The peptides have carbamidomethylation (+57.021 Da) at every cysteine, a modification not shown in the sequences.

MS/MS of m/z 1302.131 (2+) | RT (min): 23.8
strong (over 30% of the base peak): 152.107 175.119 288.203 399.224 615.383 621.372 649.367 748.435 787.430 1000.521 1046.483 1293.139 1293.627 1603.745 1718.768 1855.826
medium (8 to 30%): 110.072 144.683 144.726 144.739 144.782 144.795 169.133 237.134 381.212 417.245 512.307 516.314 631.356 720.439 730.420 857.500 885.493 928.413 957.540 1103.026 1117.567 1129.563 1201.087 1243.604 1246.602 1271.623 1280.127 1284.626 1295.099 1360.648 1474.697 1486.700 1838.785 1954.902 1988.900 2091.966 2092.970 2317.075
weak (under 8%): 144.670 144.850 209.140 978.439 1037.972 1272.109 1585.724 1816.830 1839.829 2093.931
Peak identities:
b5+ 649.367
b6+ 748.435
y5+ 615.383
p-NH3++ 1293.627
y16+ 1855.826
y2+ 288.203
y1+ 175.119
y7+ 787.430
y18++ 1046.483
b8+ 1000.521
a5+ 621.372
y15+ 1718.768
y14+ 1603.745
b3+ 399.224
y17+ 1954.902
b7+ 885.493
a6+ 720.439
b4+ 512.307
y3+ 417.245
y10+ 1117.567
immonium H 110.072
b3-H2O+ 381.212
y13+ 1474.697
y9+ 957.540
y19++ 1103.026
y20++ 1201.087
y4+ 516.314
y18+ isotope 2092.970
b12+ 1486.700
y16++ 928.413
b9+ 1129.563
a7+ 857.500
y12+ 1360.648
y11+ 1246.602
HV internal 237.134
y16-NH3+ 1838.785
y18+ 2091.966
b5-H2O+ 631.356
b10+ 1243.604
b15+ 1816.830
y18-NH3++ 1037.972
HV-CO internal 209.140
y14-H2O+ 1585.724
Suggested sequence: TTK(cr)LHVHDENNECGIGDVVEIR (99%)
Modified residues: crotonylation on K3
Matched intensity: 79%
Cleavages seen: 18 of 21
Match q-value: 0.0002
Source protein: Small ribosomal subunit protein uS17 (rpsQ, P0AG65)
Location: 41-62
Precursor neutral mass: 2602.247 Da
Order not shown by the fragments: G14-I15, G16-D17

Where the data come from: Species sampled: Escherichia coli. Recorded for this sample: material: whole-cell protein; genotype: wild type; extract: crotonyl-lysine peptide enrichment. Peptides were produced with trypsin as the protease. Acquired on Q Exactive with HCD.